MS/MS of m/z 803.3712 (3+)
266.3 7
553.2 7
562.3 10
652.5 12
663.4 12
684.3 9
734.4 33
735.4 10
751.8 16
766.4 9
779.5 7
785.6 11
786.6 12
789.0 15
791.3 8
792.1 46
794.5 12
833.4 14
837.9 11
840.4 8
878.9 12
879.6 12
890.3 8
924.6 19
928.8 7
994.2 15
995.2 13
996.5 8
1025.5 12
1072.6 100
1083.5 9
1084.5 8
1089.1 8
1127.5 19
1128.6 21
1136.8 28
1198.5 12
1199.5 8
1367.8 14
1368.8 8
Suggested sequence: unidentified

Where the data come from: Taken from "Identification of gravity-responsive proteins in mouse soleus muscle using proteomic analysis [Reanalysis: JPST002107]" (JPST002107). Sample species: Mus musculus. The sample: strain: C57BL/6J; material: soleus muscle; treatment: hypergravity. Proteins were proteolysed with trypsin. Instrument: LTQ Orbitrap Elite. The fragment scans are low resolution (about ±0.5 m/z).